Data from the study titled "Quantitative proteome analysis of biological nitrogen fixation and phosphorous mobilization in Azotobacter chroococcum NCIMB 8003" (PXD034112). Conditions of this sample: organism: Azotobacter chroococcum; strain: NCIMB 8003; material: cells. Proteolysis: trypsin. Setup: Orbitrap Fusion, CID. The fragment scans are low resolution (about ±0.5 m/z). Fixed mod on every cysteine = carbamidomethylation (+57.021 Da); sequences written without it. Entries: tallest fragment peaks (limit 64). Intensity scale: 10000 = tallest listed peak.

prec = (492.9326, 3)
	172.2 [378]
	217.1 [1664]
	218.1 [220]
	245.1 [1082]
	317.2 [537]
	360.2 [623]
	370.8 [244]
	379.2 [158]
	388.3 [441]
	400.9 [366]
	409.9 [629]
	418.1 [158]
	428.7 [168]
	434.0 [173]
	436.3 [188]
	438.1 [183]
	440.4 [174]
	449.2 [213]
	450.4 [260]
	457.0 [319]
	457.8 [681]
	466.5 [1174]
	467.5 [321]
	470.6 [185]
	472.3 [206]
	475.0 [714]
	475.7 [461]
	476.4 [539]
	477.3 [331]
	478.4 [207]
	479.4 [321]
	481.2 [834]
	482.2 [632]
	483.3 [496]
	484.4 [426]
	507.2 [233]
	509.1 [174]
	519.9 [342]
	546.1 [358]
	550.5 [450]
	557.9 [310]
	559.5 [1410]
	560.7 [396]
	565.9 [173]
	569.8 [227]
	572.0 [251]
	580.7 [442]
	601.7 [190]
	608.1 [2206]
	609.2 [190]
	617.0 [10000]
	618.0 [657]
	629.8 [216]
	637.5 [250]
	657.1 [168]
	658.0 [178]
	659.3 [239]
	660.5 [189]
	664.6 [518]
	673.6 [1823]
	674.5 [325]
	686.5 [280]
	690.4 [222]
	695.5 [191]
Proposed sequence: MLDWLKSNTAAAR, 99%
Modifications: none | Chemical formula: C64H105N19O19S | Explained intensity: 50% | Backbone bonds with an ion: 8 of 12 | Neutral mass: 1475.776 Da | Residues whose order the peaks leave open: S7-T9, A11-R13
Ions assigned:
a2: 217.1
b2: 245.1
y3: 317.2
b3: 360.2
y4: 388.3
y9++: 466.5
y10++: 559.5
y11++: 617.0
b5: 659.3
y12++: 673.6
y7: 690.4